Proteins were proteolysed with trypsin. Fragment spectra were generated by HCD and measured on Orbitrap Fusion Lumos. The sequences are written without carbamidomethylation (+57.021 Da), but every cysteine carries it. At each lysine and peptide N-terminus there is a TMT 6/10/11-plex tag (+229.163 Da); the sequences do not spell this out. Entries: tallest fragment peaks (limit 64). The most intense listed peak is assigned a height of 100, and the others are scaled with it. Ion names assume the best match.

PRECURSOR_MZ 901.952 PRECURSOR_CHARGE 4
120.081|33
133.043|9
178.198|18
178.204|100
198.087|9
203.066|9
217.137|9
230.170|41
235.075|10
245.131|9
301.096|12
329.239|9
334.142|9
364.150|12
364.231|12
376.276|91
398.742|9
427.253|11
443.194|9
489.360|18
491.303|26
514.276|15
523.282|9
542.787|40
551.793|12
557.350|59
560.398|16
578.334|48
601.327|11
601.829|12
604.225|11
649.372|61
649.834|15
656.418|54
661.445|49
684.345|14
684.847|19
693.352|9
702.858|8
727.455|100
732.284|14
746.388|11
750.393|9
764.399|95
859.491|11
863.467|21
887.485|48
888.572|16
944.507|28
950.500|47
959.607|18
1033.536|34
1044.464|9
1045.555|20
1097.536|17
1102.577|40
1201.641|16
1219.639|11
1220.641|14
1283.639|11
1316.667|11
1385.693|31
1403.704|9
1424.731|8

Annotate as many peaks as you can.
imm(F) (120.081); imm(C(cam)) (133.043); internal-DS (203.066); internal-IM-CO (217.137); cleaved tag (230.170); internal-M(+15.99)S (235.075); internal-IM (245.131); b1 (329.239); internal-EGF (334.142); y1 (376.276); y2 (491.303); b3 (557.350); y3 (578.334); y4 (649.372); b4 (656.418); b5 (727.455); y5-H2O (746.388); y5 (764.399); a6 (859.491); y6 (863.467); b6 (887.485); b7 (944.507); y7 (950.500); y8-CH4SO (1033.536); b8 (1045.555); y8 (1097.536); b9 (1102.577); b10 (1201.641); y10-CH4SO (1219.639); y10-CH4SO isotope (1220.641); y10 (1283.639); b11 (1316.667); b12-H2O (1385.693); b12 (1403.704)

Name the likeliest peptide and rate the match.
VLDVACGTGVDSIMLVEEGFSVM(+15.99)SVDASDK
Match probability: 0.98

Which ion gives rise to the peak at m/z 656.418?
m/z 656.418 represents b4, namely the first 4 residues (VLDV), charge 1+.

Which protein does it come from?
Glycine N-methyltransferase (Gnmt, Q9QXF8), residues 61 to 90.